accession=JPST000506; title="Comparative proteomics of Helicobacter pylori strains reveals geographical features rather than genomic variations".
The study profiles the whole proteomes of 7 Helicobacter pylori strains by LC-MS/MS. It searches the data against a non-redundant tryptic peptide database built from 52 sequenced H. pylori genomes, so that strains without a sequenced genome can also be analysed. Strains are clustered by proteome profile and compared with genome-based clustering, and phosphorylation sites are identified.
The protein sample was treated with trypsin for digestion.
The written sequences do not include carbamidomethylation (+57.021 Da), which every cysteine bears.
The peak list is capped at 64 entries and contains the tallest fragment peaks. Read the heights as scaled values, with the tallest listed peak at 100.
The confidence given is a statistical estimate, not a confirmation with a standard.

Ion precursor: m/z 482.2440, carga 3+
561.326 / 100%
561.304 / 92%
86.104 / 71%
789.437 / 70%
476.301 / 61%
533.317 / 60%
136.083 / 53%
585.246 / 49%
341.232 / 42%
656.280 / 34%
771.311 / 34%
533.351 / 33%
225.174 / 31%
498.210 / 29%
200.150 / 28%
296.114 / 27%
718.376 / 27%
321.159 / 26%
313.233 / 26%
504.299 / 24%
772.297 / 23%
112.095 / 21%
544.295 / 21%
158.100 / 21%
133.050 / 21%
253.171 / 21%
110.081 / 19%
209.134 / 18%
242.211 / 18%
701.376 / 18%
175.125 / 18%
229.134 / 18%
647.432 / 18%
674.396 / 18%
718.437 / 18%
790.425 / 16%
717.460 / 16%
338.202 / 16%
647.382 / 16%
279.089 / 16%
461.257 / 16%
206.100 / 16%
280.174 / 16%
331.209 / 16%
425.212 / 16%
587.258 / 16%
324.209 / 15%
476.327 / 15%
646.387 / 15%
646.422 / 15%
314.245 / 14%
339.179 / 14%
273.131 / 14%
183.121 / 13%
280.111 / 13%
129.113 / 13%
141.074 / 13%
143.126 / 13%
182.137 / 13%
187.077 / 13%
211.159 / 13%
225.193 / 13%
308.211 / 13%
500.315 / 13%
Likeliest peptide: RLAYGIDASCYR (99%)
Modifications: only the fixed ones
Chemical formula: C62H97N19O19S
Bonds covered: 7 of 11
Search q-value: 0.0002
Stretches of unproven order: R1-A3, C10-R12
Matched peaks: {"a1": 129.113, "a3": 313.233, "y2-NH3": 321.159, "b3-NH3": 324.209, "b3": 341.232, "a4": 476.301, "y3": 498.210, "b4": 504.299, "a5": 533.317, "b5-NH3": 544.295, "b5": 561.304, "y4": 585.246, "y5": 656.280, "b6": 674.396, "y6": 771.311, "b7": 789.437}